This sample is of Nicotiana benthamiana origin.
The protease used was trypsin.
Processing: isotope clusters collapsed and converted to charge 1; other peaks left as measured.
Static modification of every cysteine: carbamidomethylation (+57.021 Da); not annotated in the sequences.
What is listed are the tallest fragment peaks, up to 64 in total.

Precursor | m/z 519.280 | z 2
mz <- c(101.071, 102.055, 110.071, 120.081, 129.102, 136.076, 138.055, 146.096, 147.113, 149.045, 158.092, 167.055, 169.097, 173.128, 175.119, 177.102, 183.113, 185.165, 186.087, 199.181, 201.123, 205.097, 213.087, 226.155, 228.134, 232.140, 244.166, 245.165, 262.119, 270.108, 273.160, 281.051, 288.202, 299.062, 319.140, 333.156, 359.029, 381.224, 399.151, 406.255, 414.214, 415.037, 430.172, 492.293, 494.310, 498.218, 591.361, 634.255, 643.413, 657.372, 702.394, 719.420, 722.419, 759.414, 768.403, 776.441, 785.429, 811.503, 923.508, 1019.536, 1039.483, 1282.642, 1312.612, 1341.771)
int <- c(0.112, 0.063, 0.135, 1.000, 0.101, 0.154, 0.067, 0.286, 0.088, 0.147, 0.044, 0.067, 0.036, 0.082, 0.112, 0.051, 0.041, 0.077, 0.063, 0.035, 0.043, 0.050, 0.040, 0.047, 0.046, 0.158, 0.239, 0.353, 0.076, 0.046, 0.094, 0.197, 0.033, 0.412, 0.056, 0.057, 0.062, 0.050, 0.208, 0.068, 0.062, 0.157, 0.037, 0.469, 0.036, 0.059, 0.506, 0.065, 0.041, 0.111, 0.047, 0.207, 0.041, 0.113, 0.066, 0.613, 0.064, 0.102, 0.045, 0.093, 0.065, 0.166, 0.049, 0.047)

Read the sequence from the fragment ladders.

The precursor is at m/z 519.280, its charge is 2+, and its neutral mass is 1036.545 Da.

The y ions, taken from the C-terminus, build up from water plus a proton (19.018):
y1 175.119: +156.101 = R
y2 232.140: +57.021 = G
y4 492.293: +260.153 = a gap that fits F + L/I (order open)
y5 591.361: +99.068 = V
y6 719.420: +128.059 = Q
y7 776.441: +57.021 = G
y8 923.508: +147.067 = F
End of the y ladder to MH+: 114.04 = perhaps N, or G + G

The b-ion series, read from the N-terminus, with a start of 1.007 (one proton):
b 262.119: +261.112 = a gap that fits F + N (order open)
b 319.140: +57.021 = G

That gives [114.04]FGQV[260.153]GR; these steps do not settle the rest.

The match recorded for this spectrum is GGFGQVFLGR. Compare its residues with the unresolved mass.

GG accounts for the 114.04 gap (calc. 114.043).
FL accounts for the 260.153 gap (calc. 260.152).
The whole peptide comes to 1036.545 Da, against 1036.545 measured.

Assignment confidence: very strong
Peak annotations: 120.08 -> imm F | 776.44 -> y_7 | 591.36 -> y_5 | 492.29 -> y_4 | 719.42 -> y_6 | 232.14 -> y_2 | 759.41 -> y_7-17 | 101.07 -> imm Q | 175.12 -> y_1 | 262.12 -> b_3 | 186.09 -> internal GQ | 333.16 -> internal FGQ | 319.14 -> b_4 | 177.10 -> internal GF-28 | 205.10 -> internal GF | 702.39 -> y_6-17 | 228.13 -> internal QV | 923.51 -> y_8 | 158.09 -> y_1-17 | 430.17 -> b_5-17